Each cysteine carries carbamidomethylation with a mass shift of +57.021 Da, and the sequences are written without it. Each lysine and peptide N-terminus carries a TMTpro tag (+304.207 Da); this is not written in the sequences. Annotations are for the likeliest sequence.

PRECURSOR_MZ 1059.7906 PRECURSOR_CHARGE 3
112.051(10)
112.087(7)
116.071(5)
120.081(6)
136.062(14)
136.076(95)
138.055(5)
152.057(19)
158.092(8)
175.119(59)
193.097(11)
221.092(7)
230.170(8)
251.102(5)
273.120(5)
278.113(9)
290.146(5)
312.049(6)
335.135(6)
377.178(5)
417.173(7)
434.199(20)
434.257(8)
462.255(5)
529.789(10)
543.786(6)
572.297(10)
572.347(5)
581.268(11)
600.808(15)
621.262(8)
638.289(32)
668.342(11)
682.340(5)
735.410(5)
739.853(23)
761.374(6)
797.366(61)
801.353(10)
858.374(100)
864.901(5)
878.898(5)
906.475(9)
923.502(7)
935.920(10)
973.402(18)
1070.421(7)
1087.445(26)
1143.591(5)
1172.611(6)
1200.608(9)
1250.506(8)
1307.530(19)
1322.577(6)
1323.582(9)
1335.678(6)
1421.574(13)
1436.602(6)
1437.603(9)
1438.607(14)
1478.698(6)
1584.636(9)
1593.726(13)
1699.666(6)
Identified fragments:
y1 +R 175.119
y2 +D 290.146
y3 +S 377.178
y4 +G 434.199
y5 +F 581.268
y6 +G 638.289
y7 +Y 801.353
y8 +G 858.374
y9 +D 973.402
y10 +N 1087.445
y11 +Y 1250.506
y12 +G 1307.530
y13 +N 1421.574
y14 +Y 1584.636
y15 +D 1699.666
b7 923.502
b7²⁺ 462.255
b8²⁺ +Y 543.786
b9 +G 1143.591
b9²⁺ 572.297
b10 +G 1200.608
b10²⁺ 600.808
b11²⁺ +Y 682.340
b12 +D 1478.698
b12²⁺ 739.853
b13 +D 1593.726
b13²⁺ 797.366
b14²⁺ +Y 878.898
b15²⁺ +N 935.920
y1-NH3 158.092
y2-NH3 273.120
y4-NH3 417.173
y6-NH3 621.262
y10-NH3 1070.421
b3-NH3 572.347
b4-NH3 735.410
b7-NH3 906.475
a10 1172.611
internal YG-CO 193.097
internal YG 221.092
internal YN 278.113
internal YNG 335.135
immonium R-NH3 112.087
immonium F 120.081
immonium Y 136.076
Likeliest peptide: RGAYGGGYGGYDDYNGYNDGYGFGSDR (0.99)
Modified residues: only the fixed ones | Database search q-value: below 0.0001 | Protein match: Heterogeneous nuclear ribonucleoprotein H (HNRNPH1, P31943) | Taxon: Homo sapiens | Precursor neutral mass: 3176.350 Da | Order not shown by the fragments: R1-G7

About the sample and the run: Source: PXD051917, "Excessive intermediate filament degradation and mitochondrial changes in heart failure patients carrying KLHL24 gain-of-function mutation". The material is from Homo sapiens. Digested with trypsin. Instrument: Orbitrap Exploris 480, HCD.